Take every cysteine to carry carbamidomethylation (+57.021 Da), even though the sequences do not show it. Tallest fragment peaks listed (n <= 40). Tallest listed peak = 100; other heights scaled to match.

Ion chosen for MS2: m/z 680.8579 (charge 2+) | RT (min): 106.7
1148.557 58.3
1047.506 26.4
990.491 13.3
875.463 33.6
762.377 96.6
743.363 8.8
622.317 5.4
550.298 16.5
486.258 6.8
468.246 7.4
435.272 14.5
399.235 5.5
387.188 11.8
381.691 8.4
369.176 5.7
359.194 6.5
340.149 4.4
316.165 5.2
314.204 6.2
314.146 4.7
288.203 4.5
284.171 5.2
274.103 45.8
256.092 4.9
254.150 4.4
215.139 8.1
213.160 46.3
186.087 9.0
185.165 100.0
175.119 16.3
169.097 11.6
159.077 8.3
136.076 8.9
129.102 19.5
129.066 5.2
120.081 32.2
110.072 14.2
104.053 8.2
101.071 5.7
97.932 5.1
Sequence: VLTGDLPDDFLR [0.99]
Elemental formula: C61H97N15O20; Error: -1.6 ppm; Explained intensity: 81%; Protein's organism: Nematostella vectensis; Measured neutral mass: 1359.701 Da
Fragment matches: 120.081 -> immonium F, 159.077 -> internal-TG, 175.119 -> y1, 185.165 -> a2, 213.160 -> b2, 215.139 -> internal-LT, 256.092 -> internal-TGD-H2O, 274.103 -> internal-TGD, 288.203 -> y2, 314.204 -> b3, 381.691 -> y6(2+), 387.188 -> internal-LTGD, 435.272 -> y3, 468.246 -> b5-H2O, 486.258 -> b5, 550.298 -> y4, 622.317 -> y11-H2O(2+), 762.377 -> y6, 875.463 -> y7, 990.491 -> y8, 1047.506 -> y9, 1148.557 -> y10

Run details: organism=Nematostella vectensis. Digestion was done with trypsin. Fragmentation: HCD; instrument: Q Exactive.